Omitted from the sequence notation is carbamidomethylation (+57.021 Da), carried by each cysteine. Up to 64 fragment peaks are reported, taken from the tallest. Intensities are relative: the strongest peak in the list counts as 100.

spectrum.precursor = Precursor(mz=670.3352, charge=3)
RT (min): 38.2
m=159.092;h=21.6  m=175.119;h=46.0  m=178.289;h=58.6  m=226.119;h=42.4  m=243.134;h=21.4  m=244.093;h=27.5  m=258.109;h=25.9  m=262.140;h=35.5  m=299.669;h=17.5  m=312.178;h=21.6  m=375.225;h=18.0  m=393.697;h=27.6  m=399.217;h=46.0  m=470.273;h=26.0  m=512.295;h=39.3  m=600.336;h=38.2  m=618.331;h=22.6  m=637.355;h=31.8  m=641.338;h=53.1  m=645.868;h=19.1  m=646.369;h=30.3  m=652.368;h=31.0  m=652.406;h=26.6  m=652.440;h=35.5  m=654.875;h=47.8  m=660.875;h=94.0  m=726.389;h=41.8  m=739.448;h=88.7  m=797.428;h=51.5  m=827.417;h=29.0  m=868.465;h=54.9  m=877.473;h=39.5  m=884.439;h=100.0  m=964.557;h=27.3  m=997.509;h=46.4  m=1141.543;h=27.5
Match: ARIEQQAAEQGWESLHR
Reliability: almost certain, 99%
Modified residues: none | Calculated mass: 2007.9875 Da | Precursor mass error: -1.8 ppm | Explained intensity: 47% | Source protein: tRNA dimethylallyltransferase (miaA, Q8XDN3) | Species: Escherichia coli | Precursor neutral mass: 2007.984 Da | Order not fixed by the main ion series: A1-E4, S14-L15
Interpreted peaks:
m=159.092;h=21.6 [W immonium]  m=175.119;h=46.0 [y1]  m=178.289;h=58.6 [unassigned]  m=226.119;h=42.4 [unassigned]  m=243.134;h=21.4 [int IE]  m=244.093;h=27.5 [unassigned]  m=258.109;h=25.9 [int EQ]  m=262.140;h=35.5 [unassigned]  m=299.669;h=17.5 [b5++]  m=312.178;h=21.6 [y2]  m=375.225;h=18.0 [unassigned]  m=393.697;h=27.6 [unassigned]  m=399.217;h=46.0 [b7++]  m=470.273;h=26.0 [b4]  m=512.295;h=39.3 [y4]  m=600.336;h=38.2 [unassigned]  m=618.331;h=22.6 [unassigned]  m=637.355;h=31.8 [unassigned]  m=641.338;h=53.1 [y5]  m=645.868;h=19.1 [unassigned]  m=646.369;h=30.3 [unassigned]  m=652.368;h=31.0 [unassigned]  m=652.406;h=26.6 [unassigned]  m=652.440;h=35.5 [unassigned]  m=654.875;h=47.8 [unassigned]  m=660.875;h=94.0 [unassigned]  m=726.389;h=41.8 [b6]  m=739.448;h=88.7 [unassigned]  m=797.428;h=51.5 [b7]  m=827.417;h=29.0 [y6]  m=868.465;h=54.9 [b8]  m=877.473;h=39.5 [unassigned]  m=884.439;h=100.0 [y7]  m=964.557;h=27.3 [unassigned]  m=997.509;h=46.4 [b9]  m=1141.543;h=27.5 [y9]

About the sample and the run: The biological source of the sample is Escherichia coli. Sample details: run type: fraction series; strain: K12; material: affinity pull-down eluate from cell lysate; genotype: SPA-tagged nusG; treatment: anti-FLAG pull-down, bait NusG; extract: sulfo-SDA crosslinked tryptic peptides, peptide size exclusion fraction; fraction: SEC fraction 10. The proteins were cleaved with trypsin. The experiment used Orbitrap Fusion Lumos as its mass spectrometer.